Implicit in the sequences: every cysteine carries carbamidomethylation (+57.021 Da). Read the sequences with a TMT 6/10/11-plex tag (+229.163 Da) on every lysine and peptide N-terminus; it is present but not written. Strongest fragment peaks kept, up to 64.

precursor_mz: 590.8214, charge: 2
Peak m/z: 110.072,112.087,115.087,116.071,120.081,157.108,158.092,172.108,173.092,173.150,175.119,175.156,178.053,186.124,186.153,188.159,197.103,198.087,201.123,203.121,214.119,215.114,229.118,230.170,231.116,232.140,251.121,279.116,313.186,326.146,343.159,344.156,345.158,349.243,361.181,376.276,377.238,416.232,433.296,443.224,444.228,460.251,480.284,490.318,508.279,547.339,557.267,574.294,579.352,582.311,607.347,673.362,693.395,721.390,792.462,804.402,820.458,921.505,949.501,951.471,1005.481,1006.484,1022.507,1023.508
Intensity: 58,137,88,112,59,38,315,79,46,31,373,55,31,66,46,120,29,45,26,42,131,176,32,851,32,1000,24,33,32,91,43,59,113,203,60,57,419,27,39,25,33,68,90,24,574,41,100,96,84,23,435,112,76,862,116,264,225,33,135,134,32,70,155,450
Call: FMVNVEGR, probability 99%
Modifications: only the fixed ones
Molecular formula: C49[13C]4H86N13[15N]O14S
Calculated monoisotopic mass: 1179.6273 Da
Precursor error: +0.8 ppm
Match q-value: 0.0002
Observed mass: 1179.628 Da
Stretches of unproven order: none
Peak annotations:
y1	175.119
y2	232.140
y3	361.181
y4	460.251
y5	574.294
y6	673.362
y7	804.402
b1	377.238
b2	508.279
b3	607.347
b4	721.390
b5	820.458
b6	949.501
y1-18	157.108
y1-17	158.092
y2-17	215.114
y3-17	344.156
y4-17	443.224
y5-17	557.267
a1	349.243
a2	480.284
a3	579.352
a4	693.395
a5	792.462
a6	921.505
parent-17^2+	582.311
internal-VN-28	186.124
internal-VE-28	201.123
internal-MV-28	203.121
internal-VN	214.119
internal-VE	229.118
internal-MV	231.116
internal-VNV	313.186
internal-NVE	343.159
internal-MVN	345.158
internal-MVNV	444.228
Imm-R-17	112.087
Imm-F	120.081
intact tag	230.170

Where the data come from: The digestion used trypsin.